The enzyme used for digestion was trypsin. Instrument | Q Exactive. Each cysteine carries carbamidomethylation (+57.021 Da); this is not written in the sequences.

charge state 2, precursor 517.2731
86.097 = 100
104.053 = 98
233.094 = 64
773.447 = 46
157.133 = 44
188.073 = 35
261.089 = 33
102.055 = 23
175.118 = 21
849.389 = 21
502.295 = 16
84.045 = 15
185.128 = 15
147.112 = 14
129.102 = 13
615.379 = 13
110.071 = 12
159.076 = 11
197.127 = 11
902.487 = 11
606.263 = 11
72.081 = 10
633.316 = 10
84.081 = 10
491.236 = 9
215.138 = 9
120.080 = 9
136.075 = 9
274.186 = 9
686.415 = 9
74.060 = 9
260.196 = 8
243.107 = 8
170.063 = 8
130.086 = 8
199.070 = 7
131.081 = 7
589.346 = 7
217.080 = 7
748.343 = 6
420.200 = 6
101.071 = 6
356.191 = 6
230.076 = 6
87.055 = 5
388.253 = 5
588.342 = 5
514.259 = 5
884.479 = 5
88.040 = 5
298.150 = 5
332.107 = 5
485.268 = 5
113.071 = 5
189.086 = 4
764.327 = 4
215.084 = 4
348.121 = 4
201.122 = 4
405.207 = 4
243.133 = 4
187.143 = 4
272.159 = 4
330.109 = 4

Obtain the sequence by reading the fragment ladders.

Neutral precursor mass: 1032.532 Da, from m/z 517.2731 at charge 2+.

y ladder (C-terminus first), start = water + proton (19.018):
y1 147.112: +128.094 = K
y2 260.196: +113.084 = L/I
y3 388.253: +128.057 = Q
y4 502.295: +114.042 = N
y5 615.379: +113.084 = L/I
y6 686.415: +71.036 = A
y7 773.447: +87.032 = S
y8 902.487: +129.040 = E
Remainder from the last y ion to MH+: 131.05 = M

b series, N-terminal residue first, counted from a proton (1.007):
b2 261.089: +260.082 = perhaps E + M (order unknown)
b3 348.121: +87.032 = S

Peptide: MESALNQLK | calculated mass: 1032.527 Da. The mass differences alone cannot distinguish L from I.

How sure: firm, 99%
Peak labels: imm. L/I at 86.097, imm. M at 104.053, a2 at 233.094, y7 at 773.447, AL-CO internal at 157.133, b2 at 261.089, imm. E at 102.055, y4 at 502.295, imm. E-H2O at 84.045, AL internal at 185.128, y1 at 147.112, y1-H2O at 129.102, y5 at 615.379, SA internal at 159.076, y8 at 902.487, imm. K-NH3 at 84.081, y6 at 686.415, y2 at 260.196, NQ internal at 243.107, y1-NH3 at 130.086, ES-H2O internal at 199.070, SA-CO internal at 131.081, ES internal at 217.080, imm. Q at 101.071, LNQ internal at 356.191, imm. N at 87.055, y3 at 388.253, y8-H2O at 884.479, y4-NH3 at 485.268, ES-CO internal at 189.086, b3 at 348.121, SAL internal at 272.159, b3-H2O at 330.109